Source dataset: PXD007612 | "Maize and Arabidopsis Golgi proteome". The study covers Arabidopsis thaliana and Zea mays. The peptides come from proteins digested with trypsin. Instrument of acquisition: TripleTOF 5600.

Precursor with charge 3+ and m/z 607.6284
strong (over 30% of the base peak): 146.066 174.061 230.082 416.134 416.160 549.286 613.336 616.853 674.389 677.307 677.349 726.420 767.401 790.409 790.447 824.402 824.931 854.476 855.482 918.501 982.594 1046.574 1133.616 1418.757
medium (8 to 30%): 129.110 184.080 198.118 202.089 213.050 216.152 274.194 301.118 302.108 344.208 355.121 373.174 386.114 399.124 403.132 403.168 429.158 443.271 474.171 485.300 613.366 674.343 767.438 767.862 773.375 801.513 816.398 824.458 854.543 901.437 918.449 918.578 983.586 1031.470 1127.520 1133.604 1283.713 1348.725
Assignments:
| m/z | ion |
|---|---|
| 274.194 | y2 +VR |
| 549.286 | y4 +QM(+15.99) |
| 677.349 | y5 +Q |
| 790.409 | y6 +I |
| 918.501 | y7 +Q |
| 1046.574 | y8 +K |
| 1133.604 | y9 +S |
| 616.853 | y10^2 +V |
| 674.343 | y11^2 +D |
| 1418.757 | y12 +A |
| 767.401 | y13^2 +D |
| 824.402 | y14^2 +N |
| 174.061 | b1 +(+42.01)-M |
| 403.132 | b3 +ND |
| 474.171 | b4 +A |
| 1031.470 | b9 |
| 773.375 | y6-NH3 |
| 901.437 | y7-NH3 |
| 982.594 | y8-CH4SO |
| 1283.713 | y11-CH4SO |
| 386.114 | b3-NH3 |
| 1127.520 | b10-NH3 |
| 146.066 | a1 |
| 230.082 | int ND |
| 301.118 | int NDA |
| 373.174 | int ADVS |
| 443.271 | int VSKQ |
| 983.586 | y8-CH4SO 13C |
Peptide candidates:
* (+42.01)-MNDADVSKQIQQM(+15.99)VR	high, 99%
Calculated monoisotopic mass: 1819.8557 Da | Precursor error: +4.2 ppm | Backbone bonds with an ion: 12 of 14 | Precursor neutral mass: 1819.863 Da